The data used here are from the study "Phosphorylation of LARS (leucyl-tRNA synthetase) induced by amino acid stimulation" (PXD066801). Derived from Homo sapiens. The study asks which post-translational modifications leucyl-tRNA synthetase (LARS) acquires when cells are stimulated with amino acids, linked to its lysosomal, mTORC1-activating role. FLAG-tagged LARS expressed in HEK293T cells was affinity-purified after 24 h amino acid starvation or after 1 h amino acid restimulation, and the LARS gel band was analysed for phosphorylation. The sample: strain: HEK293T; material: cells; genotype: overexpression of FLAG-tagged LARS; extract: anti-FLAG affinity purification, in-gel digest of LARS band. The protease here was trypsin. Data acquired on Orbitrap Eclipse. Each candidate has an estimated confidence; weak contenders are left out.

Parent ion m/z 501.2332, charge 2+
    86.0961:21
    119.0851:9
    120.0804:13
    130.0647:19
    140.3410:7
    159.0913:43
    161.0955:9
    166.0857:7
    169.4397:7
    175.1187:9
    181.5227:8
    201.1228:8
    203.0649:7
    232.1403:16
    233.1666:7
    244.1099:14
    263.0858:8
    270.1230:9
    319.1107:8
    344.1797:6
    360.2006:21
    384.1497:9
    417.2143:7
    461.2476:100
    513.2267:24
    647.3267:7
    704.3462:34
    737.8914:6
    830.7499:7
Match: (-17.03)-QWGWTQGR
Est. probability: 0.99
Mods: cyclisation to pyroglutamate on the N-terminus | Elemental formula: C46H60N14O12 | Monoisotopic mass: 1000.4515 Da | Intensity explained: 56% | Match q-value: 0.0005 | From protein: Large ribosomal subunit protein uL22 (RPL17, P18621) | Position in protein: 75-82 | Taxon: Homo sapiens | Measured neutral mass: 1000.452 Da
Peak identities:
m/z 461.2476: y4
m/z 159.0913: imm W
m/z 704.3462: y6
m/z 360.2006: y3
m/z 232.1403: y2
m/z 244.1099: int(WG)
m/z 175.1187: y1
m/z 270.1230: a2
m/z 647.3267: y5